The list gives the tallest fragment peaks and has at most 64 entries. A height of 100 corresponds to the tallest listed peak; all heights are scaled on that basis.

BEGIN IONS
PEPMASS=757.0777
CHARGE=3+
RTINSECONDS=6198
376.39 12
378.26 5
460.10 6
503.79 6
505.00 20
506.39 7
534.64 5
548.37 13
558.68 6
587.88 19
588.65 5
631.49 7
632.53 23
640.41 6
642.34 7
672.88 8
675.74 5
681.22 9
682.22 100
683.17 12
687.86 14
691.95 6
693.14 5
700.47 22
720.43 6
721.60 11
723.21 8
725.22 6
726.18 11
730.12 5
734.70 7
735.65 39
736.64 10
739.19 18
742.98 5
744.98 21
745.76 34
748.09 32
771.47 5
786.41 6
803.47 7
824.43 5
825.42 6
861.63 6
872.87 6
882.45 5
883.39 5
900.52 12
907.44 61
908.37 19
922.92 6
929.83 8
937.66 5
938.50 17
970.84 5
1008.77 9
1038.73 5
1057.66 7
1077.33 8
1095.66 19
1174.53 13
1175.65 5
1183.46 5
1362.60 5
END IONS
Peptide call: (tmt)-VTPLPSLASPAVPAPGYC(cam)SR, firm, 99%
Formula: C99[13C]4H166N25[15N]O29S | Calculated mass: 2268.2139 Da | Error: -1.2 ppm | Intensity explained: 48% | Bond coverage: 9 of 19 | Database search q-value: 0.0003 | Source protein: Holliday junction recognition protein (HJURP, Q8NCD3) | Location: 177-196 | Neutral mass: 2268.211 Da | Stretches of unproven order: V1-L4, P5-S6, P10-A11, P13-A14, G16-R20
Ions assigned: 503.79 is y9++ | 505.00 is b8++ | 548.37 is b9++ | 587.88 is y11++ or b10-H2O++ | 631.49 is y12++ | 632.53 is b11++ | 640.41 is b4 | 642.34 is y5 | 672.88 is b12-H2O++ | 682.22 is b12++ | 721.60 is b13-H2O++ | 723.21 is y14++ | 739.19 is y6 | 824.43 is b6 | 907.44 is y8 | 908.37 is y8 isotope | 937.66 is b7 | 1008.77 is b8 | 1095.66 is b9 | 1174.53 is y11 | 1175.65 is y11 isotope

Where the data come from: organism=Homo sapiens. The digestion used trypsin. The fragmentation method was CID, and the measurements were made on Orbitrap Fusion Lumos. Low-resolution MS/MS; allow 0.5 m/z on fragment masses.